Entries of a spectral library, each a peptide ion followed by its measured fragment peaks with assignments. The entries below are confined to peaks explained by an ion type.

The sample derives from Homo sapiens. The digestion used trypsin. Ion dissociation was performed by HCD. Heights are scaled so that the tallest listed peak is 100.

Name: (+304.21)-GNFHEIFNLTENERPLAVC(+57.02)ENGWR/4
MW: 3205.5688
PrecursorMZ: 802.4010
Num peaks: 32
110.071 100 imm H
120.081 20 imm F
158.092 4 y1-NH3+
159.092 4 imm W
175.119 15 y1+
262.119 4 NF internal
267.108 4 HE internal
305.216 10 tag ion
362.238 4 b1+
380.707 34 b4++
445.228 70 b5++
476.279 18 b2+
501.769 12 b6++
532.262 8 y4+
595.353 16 a3+
623.348 61 b3+
679.342 6 y11++
821.336 4 y6+
865.410 5 y14++
915.927 10 y15++
920.403 5 y7+
972.472 8 y16++
972.972 10 y16++ 13C
991.442 4 y8+
1020.982 5 y17-NH3++
1029.489 12 y17++
1029.993 21 y17++ 13C
1103.025 27 y18++
1159.569 10 y19++
1160.068 25 y19++ 13C
1201.574 15 y10+
1224.101 12 y20++
Posterior probability: 99%

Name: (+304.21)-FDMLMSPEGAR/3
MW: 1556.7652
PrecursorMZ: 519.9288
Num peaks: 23
120.081 100 imm F
157.097 5 SP-CO internal
158.092 6 y1-NH3+
175.119 20 y1+
185.092 8 SP internal
199.107 8 PE-CO internal
227.102 7 PE internal
265.140 18 y5++
284.124 5 PEG internal
303.177 26 y3+
305.215 14 tag ion
432.219 14 y4+
452.284 9 b1+
512.244 7 y5-NH3+
529.271 38 y5+
567.310 100 b2+
616.303 39 y6+
670.355 12 a3+
698.350 69 b3+
729.330 7 y7-H2O+
747.343 28 y7+
783.438 8 a4+
811.434 22 b4+
Posterior probability: 99%

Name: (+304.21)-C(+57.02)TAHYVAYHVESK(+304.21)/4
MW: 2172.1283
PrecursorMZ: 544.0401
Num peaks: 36
110.071 100 imm H
136.075 9 imm Y
201.123 2 VE-CO internal
209.139 3 HV-CO internal
229.118 1 VE internal
235.144 1 YV-CO internal
237.134 2 HV internal
263.138 2 YV internal
273.134 3 HY-CO internal
301.129 4 HY internal
305.215 3 tag ion
334.176 2 YVA internal
372.167 3 AHY internal
387.699 22 b4++
400.197 1 HYV internal
451.321 6 y1+
452.265 3 y5++
465.246 5 b1+
469.230 19 b5++
518.764 13 b6++
538.299 1 a2+
538.352 14 y2+
548.283 2 b2-H2O+
554.282 24 b7++
566.293 7 b2+
609.336 4 a3+
635.812 3 b8++
636.315 4 b8++ 13C
637.330 18 b3+
649.383 4 y3-H2O+
667.394 18 y3+
746.395 1 a4+
766.463 7 y4+
774.388 4 b4+
903.522 1 y5+
1107.560 1 b7+
Posterior probability: 99%

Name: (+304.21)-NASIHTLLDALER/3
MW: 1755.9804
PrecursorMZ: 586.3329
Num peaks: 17
110.071 100 imm H
175.119 22 y1+
305.214 17 tag ion
414.240 11 b5++
455.756 10 b6-H2O++
488.281 27 y4+
490.295 8 b2+
525.290 9 y9-H2O++
577.328 37 b3+
603.307 11 y5+
662.417 11 a4+
690.410 31 b4+
716.393 15 y6+
829.475 20 y7+
930.524 27 y8+
1049.573 7 y9-H2O+
1067.584 11 y9+
Posterior probability: 98%

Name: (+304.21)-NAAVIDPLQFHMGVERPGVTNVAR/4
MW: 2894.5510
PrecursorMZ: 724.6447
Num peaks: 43
110.071 38 imm H
120.081 18 imm F
175.119 33 y1+
183.149 22 PL-CO internal
185.092 4 DP-CO internal
211.144 12 PL internal
213.087 5 DP internal
229.117 8 ID internal
246.156 15 y2+
285.135 9 FH internal
305.216 7 tag ion
328.185 5 VID internal
339.202 17 PLQ internal
419.259 13 b1+
485.283 6 y9++
490.296 41 b2+
508.267 9 y14+++
533.337 6 a3+
561.332 100 b3+
623.328 5 PLQFH internal
627.848 33 y12++
632.406 7 a4+
660.400 85 b4+
670.022 11 y18+++
693.368 50 y13++
753.381 9 y14-NH3++
761.897 56 y14++
773.484 17 b5+
813.457 28 y8+
826.922 5 y15-NH3++
835.431 55 y15++
888.512 67 b6+
890.949 22 y16-NH3++
899.461 57 y16++
952.539 5 y9-NH3+
956.002 23 y17++
996.016 13 y18-NH3++
1004.528 93 y18++
1062.042 16 y19++
1081.569 6 y10-NH3+
1118.585 8 y20++
1237.660 13 y12-NH3+
1368.702 9 y13-NH3+
Posterior probability: 99%